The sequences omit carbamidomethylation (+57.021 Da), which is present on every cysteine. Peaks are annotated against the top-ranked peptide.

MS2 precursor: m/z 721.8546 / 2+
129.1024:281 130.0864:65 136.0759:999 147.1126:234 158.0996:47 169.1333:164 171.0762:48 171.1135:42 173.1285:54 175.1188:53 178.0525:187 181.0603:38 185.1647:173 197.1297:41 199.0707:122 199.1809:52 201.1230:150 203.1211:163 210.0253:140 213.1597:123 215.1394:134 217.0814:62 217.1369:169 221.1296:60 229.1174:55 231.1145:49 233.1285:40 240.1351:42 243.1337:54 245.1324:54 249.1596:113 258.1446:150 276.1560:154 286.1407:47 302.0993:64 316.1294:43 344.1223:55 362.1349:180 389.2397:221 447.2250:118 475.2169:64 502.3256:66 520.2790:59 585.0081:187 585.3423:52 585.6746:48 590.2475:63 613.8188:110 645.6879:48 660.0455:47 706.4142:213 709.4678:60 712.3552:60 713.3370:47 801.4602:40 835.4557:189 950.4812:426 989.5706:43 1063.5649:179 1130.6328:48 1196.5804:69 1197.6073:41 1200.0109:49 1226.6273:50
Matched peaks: y1 +K = 147.11 | y2 +E = 276.16 | y3 +L = 389.24 | y4 +I = 502.33 | y6 +GF = 706.41 | y7 +E = 835.46 | y8 +D = 950.48 | y9 +L = 1063.56 | y10 +Y = 1226.63 | y10^2 = 613.82 | b2 +ES = 217.08 | y1-18 = 129.10 | y1-17 = 130.09 | y2-18 = 258.14 | b2-18 = 199.07 | b3-18 = 362.13 | b4-18 = 475.22 | b5-18 = 590.25 | precursor-17^2 = 713.34 | LD-28 internal = 201.12 | LE-28 internal = 215.14 | LD internal = 229.12 | LE internal = 243.13 | DEG internal = 302.10 | EGFI internal = 447.23 | imm(Y) = 136.08
Best candidate: ESYLDEGFILEK (prob. 99%)
Mass error: -2.1 ppm
Explained intensity: 61%
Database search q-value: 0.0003
Protein: T-complex protein 1 subunit beta (cct2, Q54ES9)
Protein's organism: Dictyostelium discoideum

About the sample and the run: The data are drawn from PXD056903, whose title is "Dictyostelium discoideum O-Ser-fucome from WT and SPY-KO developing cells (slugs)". Sample source (organism): Dictyostelium discoideum. The sample: strain: AX3; genotype: wild type; treatment: immunoprecipitation with anti-O-Ser-fucose antibody; extract: anti-FOS immunoprecipitate. The protein sample was treated with trypsin for digestion. Spectra were recorded on Q Exactive Plus using HCD fragmentation.